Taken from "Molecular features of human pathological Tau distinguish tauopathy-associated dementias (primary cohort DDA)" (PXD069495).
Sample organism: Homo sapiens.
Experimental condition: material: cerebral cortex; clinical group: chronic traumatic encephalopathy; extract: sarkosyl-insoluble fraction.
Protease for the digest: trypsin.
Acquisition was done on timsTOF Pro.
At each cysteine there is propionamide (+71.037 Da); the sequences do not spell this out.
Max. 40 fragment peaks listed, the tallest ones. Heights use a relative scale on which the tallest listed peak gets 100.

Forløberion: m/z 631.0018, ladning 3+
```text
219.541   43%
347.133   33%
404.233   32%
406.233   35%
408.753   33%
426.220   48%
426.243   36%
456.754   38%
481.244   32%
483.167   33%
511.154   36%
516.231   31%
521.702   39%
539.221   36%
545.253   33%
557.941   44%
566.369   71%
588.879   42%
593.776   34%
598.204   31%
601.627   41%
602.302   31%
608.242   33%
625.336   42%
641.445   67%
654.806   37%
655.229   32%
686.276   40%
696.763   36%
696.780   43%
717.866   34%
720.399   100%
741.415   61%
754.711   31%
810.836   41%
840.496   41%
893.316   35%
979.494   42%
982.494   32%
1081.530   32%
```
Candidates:
- AGKPVICATQMLESMIK (0.90)
Formula: C81H143N21O24S3
Theoretical neutral mass: 1889.9777 Da
Cleavages seen: 5 of 16
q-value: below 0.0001
From protein: Pyruvate kinase PKM (PKM, P14618)
Location: 320-336
Neutral mass: 1889.984 Da
Order not shown by the fragments: A1-I6, C7-A8, L12-K17
Peak annotations: 406.233 is b8^2 | 426.220 is y7^2 | 456.754 is b9^2 | 481.244 is y8-H2O^2 | 566.369 is b6 | 625.336 is p-NH3^3 | 654.806 is y11-NH3^2 | 720.399 is y6 | 979.494 is y8